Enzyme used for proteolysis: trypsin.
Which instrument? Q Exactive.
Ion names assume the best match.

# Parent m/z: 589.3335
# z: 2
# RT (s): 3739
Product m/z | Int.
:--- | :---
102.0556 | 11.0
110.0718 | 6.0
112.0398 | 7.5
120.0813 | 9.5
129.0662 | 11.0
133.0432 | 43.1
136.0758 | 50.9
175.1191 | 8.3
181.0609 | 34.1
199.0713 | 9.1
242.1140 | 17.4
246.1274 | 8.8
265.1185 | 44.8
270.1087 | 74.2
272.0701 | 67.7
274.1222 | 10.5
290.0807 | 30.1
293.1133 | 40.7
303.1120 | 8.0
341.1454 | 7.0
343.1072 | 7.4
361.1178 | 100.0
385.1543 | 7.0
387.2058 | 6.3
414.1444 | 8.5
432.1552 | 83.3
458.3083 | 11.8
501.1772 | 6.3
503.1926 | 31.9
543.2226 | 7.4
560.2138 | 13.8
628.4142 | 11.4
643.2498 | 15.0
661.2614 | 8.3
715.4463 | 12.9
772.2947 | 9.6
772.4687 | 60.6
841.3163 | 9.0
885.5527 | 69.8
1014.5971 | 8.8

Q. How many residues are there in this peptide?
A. The peptide has 11 residues.

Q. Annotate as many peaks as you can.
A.
175.1191: y1 +R
458.3083: y4 +AVL
628.4142: y6 +GL
715.4463: y7 +S
772.4687: y8 +G
885.5527: y9 +L
1014.5971: y10 +E
293.1133: b2 +YE
265.1185: a2
102.0556: Imm-E
136.0758: Imm-Y

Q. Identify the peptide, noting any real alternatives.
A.
* YELGSGLAVLR (firm, 99%)

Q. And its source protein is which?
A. Basement membrane-specific heparan sulfate proteoglycan core protein (HSPG2, P98160), residues 3993 to 4003.